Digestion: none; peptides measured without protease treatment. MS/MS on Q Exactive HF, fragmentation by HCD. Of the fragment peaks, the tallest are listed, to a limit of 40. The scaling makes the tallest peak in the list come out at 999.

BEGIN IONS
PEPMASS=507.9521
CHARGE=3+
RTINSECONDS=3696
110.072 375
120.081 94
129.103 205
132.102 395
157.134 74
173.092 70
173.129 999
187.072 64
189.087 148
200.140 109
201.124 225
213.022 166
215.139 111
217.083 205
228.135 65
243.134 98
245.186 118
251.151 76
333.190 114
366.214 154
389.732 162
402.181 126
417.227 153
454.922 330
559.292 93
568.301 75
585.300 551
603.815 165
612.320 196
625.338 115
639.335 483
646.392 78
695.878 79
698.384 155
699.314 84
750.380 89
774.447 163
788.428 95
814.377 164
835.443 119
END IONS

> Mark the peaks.
132.102 → y(1)
245.186 → y(2)
585.300 → b(5)
698.384 → b(6)
835.443 → b(7)
568.301 → b(10)(2+)
603.815 → b(11)(2+)
639.335 → b(12)(2+)
695.878 → b(13)(2+)
559.292 → b(10)-H2O(2+)
110.072 → imm(H)

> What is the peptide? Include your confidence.
RELADLHGKDAALL - 0.99

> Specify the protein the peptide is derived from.
5-aminolevulinate synthase, non-specific, mitochondrial (ALAS1, P13196), residues 295 to 308.

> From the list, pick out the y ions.
y1 and y2.

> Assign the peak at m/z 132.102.
The peak at m/z 132.102 is the ion y(1), which here means the last residue (L), charge 1+.

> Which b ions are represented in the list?
b5, b6, b7, b10, b11, b12 and b13.